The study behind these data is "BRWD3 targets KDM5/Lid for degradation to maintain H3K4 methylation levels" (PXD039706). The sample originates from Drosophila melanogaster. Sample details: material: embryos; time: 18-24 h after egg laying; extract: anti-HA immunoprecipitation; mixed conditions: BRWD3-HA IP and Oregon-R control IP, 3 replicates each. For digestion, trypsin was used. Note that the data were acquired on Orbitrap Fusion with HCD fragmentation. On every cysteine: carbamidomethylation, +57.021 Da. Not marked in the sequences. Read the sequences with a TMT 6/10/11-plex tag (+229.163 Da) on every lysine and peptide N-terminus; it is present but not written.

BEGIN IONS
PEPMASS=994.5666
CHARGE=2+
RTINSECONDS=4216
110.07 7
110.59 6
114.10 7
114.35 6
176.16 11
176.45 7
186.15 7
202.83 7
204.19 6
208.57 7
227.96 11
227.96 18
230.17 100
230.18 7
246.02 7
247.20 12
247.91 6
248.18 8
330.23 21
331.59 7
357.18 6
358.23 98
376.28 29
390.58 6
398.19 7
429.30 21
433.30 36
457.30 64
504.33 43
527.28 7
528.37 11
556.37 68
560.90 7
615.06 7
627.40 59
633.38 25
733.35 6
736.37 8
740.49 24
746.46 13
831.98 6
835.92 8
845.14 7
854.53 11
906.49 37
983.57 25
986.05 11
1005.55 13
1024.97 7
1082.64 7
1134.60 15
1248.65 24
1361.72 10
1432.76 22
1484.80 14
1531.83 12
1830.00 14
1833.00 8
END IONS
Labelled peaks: 376.28 y1, 433.30 y2, 504.33 y3, 633.38 y4, 746.46 y5, 906.49 y6, 1005.55 y7, 1134.60 y8, 1248.65 y9, 1361.72 y10, 1432.76 y11, 1531.83 y12, 358.23 b1, 457.30 b2, 556.37 b3, 627.40 b4, 740.49 b5, 854.53 b6, 983.57 b7, 1082.64 b8, 1484.80 b11, 330.23 a1, 429.30 a2, 528.37 a3, 986.05 precursor-17^2, 357.18 LNE internal, 230.17 whole tag
Likeliest peptide: QVVALNEVCLEAGK
Confidence: confident, 99%
Alternative assignments: none
Mods: only the fixed ones | Molecular formula: C81[13C]8H152N20[15N]2O26S | Share of listed intensity explained: 77% | Bond coverage: 13 of 13 | Protein: Laminin subunit beta-1 (LanB1, P11046) | Neutral mass: 1987.119 Da